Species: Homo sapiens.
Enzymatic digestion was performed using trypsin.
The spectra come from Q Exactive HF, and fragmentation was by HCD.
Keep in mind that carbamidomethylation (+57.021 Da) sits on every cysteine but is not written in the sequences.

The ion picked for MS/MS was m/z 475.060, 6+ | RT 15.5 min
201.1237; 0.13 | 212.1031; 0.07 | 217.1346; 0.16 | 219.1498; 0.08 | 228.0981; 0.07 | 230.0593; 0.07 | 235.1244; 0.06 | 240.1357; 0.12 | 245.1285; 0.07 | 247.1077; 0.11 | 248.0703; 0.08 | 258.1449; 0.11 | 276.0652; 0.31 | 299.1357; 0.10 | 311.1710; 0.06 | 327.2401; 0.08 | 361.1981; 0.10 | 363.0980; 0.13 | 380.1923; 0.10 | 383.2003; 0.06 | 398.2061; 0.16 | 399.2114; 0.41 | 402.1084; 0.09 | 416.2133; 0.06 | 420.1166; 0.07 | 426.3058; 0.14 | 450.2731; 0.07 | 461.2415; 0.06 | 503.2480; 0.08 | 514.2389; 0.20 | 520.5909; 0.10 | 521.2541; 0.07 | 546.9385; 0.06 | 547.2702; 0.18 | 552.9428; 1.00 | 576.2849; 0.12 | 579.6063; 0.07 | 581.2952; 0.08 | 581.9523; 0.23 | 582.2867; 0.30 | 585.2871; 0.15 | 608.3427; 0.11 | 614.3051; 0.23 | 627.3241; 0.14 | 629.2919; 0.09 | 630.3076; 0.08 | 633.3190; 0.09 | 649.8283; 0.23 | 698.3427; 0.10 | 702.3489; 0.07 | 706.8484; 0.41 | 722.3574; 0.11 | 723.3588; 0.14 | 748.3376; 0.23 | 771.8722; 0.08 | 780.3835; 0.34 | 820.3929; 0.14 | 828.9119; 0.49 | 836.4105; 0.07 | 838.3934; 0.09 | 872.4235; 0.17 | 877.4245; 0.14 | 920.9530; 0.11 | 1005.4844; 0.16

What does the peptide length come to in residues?
The peptide is 27 residues long.

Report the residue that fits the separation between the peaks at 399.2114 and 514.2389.
The gap amounts to 115.0275; the matching residue is aspartate (D) at residue mass 115.0269.

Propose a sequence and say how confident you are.
1. VASASAGSCDVPSPFNHRPGSHLDSHR (0.99)

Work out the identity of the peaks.
- 399.21: y3
- 514.24: y4
- 627.32: y5
- 1005.48: y9
- 503.25: y9++
- 581.30: y10++
- 649.83: y11++
- 706.85: y12++
- 780.38: y13++
- 520.59: y13+++
- 828.91: y14++
- 552.94: y14+++
- 872.42: y15++
- 581.95: y15+++
- 920.95: y16++
- 614.31: y16+++
- 258.14: b3
- 416.21: b5
- 698.34: y12-NH3++
- 771.87: y13-NH3++
- 820.39: y14-NH3++
- 240.14: b3-H2O
- 311.17: b4-H2O
- 398.21: b5-H2O
- 217.13: PF-CO internal
- 230.06: SC-H2O internal
- 245.13: PF internal
- 248.07: SC internal
- 276.07: CD internal
- 363.10: SCD internal
- 420.12: GSCD internal
- 582.29: y15+++ isotope

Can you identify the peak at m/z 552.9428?
m/z 552.9428 represents y14+++, namely the last 14 residues (PFNHRPGSHLDSHR), charge 3+.

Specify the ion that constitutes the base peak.
The peak at m/z 552.9428 belongs to y14+++, i.e. the last 14 residues (PFNHRPGSHLDSHR), charge 3+.

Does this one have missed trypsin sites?
None present.